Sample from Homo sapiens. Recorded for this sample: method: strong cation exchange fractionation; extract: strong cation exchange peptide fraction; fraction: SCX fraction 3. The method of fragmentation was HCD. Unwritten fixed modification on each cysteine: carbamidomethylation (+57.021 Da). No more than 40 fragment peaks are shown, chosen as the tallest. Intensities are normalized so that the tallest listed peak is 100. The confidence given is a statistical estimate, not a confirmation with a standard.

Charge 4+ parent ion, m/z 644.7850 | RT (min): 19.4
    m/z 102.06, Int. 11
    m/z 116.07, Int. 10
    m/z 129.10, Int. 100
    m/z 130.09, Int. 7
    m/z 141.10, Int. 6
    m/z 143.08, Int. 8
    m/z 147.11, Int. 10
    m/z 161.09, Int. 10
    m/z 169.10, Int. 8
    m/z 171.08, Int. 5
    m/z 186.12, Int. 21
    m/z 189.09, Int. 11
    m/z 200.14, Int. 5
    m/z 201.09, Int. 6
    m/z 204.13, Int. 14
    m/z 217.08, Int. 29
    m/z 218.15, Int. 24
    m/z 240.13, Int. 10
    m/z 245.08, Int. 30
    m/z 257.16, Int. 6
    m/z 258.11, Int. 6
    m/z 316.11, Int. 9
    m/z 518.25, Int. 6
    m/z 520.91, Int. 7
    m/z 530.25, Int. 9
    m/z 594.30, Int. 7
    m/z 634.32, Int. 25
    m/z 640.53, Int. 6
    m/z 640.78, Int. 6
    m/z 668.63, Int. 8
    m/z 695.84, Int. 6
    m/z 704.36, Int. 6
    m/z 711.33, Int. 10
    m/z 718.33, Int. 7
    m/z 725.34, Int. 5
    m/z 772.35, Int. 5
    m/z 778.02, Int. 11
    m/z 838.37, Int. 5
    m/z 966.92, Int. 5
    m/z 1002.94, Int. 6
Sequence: DEAEKAGAEDDEEKGEGTPREEGK
Certainty: 99%
Modified residues: none
Chemical formula: C102H162N30O48
Precursor error: -1.9 ppm
Explained intensity: 66%
Bond coverage: 12 of 23
Observed mass: 2575.111 Da
Stretches of unproven order: D1-E2, G7-A8, D11-E13, G15-E22
Fragment matches: 147.11 y1 +K; 204.13 y2 +G; 530.25 y10^2; 594.30 y11^2 +K; 520.91 y14^3 +DEE; 838.37 y15^2 +D; 966.92 y18^2 +GAE; 668.63 y19^3 +A; 711.33 y20^3 +K; 778.02 y22^3 +AE; 245.08 b2 +DE; 316.11 b3 +A; 772.35 b8; 129.10 y1-H2O; 130.09 y1-NH3; 186.12 y2-H2O; 217.08 a2; 640.53 parent-NH3^4; 257.16 internal KAG; 258.11 internal GAE; 102.06 Imm-E; 640.78 parent-NH3^4 isotope